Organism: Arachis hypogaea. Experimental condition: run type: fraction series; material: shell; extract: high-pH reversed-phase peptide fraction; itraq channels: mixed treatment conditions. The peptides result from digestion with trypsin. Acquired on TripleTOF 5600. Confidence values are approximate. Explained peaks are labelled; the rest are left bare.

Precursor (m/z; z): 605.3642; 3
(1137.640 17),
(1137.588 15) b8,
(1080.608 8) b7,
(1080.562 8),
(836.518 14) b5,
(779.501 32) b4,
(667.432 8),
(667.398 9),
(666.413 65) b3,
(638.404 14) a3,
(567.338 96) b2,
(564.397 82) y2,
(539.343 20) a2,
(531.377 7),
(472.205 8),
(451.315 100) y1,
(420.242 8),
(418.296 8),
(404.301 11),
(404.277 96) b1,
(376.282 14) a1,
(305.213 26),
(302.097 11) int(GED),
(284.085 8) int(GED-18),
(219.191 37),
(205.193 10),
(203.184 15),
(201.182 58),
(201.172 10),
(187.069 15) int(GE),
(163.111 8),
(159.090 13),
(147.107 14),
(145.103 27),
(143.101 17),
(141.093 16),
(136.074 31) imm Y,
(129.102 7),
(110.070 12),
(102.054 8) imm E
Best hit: (itraq8)-VYVIGEDGILK(itraq8), 99%
Chemical formula: C70[13C]14H140N18[15N]2O23
Calculated monoisotopic mass: 1813.0811 Da
Mass error: -5.7 ppm
Share of listed intensity explained: 64%
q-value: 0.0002
Observed mass: 1813.071 Da
Residues whose order the peaks leave open: E6-D7